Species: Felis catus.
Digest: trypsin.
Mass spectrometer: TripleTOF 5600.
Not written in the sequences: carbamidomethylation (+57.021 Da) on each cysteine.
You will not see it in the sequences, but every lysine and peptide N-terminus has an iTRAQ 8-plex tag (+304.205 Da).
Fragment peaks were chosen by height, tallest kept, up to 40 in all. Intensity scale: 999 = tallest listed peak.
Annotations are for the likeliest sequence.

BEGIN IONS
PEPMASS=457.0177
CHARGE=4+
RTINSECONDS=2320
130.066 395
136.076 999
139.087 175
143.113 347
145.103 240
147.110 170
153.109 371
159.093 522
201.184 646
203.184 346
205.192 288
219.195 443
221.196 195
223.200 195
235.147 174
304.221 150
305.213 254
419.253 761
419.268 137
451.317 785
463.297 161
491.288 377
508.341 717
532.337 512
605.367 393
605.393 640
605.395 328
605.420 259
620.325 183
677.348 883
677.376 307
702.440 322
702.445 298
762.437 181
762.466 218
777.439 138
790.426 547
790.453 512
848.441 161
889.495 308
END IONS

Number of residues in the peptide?
Residues: 11.

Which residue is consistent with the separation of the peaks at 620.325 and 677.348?
The two peaks differ by 57.023; this matches glycine (G), residue mass 57.021.

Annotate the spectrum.
- immonium Y, 136.076
- b3+, 677.348
- y1+, 451.317
- y2+, 508.341
- y3+, 605.393
- immonium W, 159.093
- b4+, 790.453
- b1+, 491.288
- b5+, 889.495
- y4+, 702.445
- cleaved tag, 305.213
- b2+, 620.325
- a1+, 463.297

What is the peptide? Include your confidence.
- WEGLVYAPPGK - 99%

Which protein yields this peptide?
Thyroid hormone receptor associated protein 3 (THRAP3, A0ABI7YUA9), residues 473 to 483.